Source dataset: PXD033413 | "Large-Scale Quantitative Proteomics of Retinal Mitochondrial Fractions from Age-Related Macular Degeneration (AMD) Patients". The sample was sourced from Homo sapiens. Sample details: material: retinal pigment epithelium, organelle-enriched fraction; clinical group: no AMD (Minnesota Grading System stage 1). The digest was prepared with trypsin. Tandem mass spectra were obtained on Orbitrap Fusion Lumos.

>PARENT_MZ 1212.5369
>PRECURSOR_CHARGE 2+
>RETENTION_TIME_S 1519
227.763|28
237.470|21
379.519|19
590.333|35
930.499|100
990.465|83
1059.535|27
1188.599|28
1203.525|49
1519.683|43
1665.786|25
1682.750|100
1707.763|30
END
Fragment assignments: 590.33 is y5, 930.50 is y8 +PKD, 1059.54 is y9 +E, 1188.60 is y10 +E, 1519.68 is y13 +SDE, 1682.75 is y14 +Y, 990.47 is y17^2+ +PTV, 1203.53 is prec-H2O^2+
Candidates, best first:
1. EGEEPTVYSDEEEPKDESARK (good, 90%)
Mods: none; Molecular formula: C100H154N26O44; Monoisotopic mass: 2423.0612 Da; Precursor mass error: -0.8 ppm; Cleavages seen: 7 of 20; Stretches of unproven order: E1-E4, P5-V7, S9-E11, P14-D16, E17-K21